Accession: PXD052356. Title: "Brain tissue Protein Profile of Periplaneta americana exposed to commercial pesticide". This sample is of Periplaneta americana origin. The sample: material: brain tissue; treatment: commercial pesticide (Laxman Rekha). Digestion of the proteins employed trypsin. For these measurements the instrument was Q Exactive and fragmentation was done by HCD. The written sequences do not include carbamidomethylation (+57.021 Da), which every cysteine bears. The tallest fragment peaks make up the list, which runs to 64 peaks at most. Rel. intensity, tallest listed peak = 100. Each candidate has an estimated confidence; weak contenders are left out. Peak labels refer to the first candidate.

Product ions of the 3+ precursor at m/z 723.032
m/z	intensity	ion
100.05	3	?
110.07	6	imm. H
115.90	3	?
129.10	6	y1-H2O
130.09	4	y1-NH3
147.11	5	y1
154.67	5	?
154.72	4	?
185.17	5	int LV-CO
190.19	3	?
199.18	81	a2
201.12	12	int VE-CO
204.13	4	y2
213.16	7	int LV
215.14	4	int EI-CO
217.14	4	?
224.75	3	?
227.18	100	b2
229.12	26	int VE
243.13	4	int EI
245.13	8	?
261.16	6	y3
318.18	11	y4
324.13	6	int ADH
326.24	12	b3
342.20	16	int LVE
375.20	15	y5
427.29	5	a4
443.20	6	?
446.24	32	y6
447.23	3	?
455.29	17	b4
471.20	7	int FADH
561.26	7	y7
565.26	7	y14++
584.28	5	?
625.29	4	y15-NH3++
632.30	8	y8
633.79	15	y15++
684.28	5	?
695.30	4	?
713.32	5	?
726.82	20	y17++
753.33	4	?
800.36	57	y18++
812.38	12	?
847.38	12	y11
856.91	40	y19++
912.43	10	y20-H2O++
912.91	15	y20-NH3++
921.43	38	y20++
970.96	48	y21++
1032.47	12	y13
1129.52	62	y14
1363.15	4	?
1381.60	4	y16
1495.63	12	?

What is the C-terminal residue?
That is lysine (K).

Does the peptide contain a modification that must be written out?
No, nothing to report.

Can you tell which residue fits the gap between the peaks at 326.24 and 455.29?
The peaks are 129.05 apart, matching glutamate (E) with residue mass 129.04.

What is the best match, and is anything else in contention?
LLVEIFADHPGQSGAADAGGGGK (confidence 99%)

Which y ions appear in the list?
y1, y2, y3, y4, y5, y6, y7, y8, y11, y13, y14, y15, y16, y17, y18, y19, y20 and y21.

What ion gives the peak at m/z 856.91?
At m/z 856.91 the ion is y19++, which denotes the last 19 residues (IFADHPGQSGAADAGGGGK), charge 2+.

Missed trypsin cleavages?
Zero missed sites.

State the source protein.
Myosin heavy chain, muscle (ANN_16030, A0ABQ8SHU0), residues 1117 to 1139.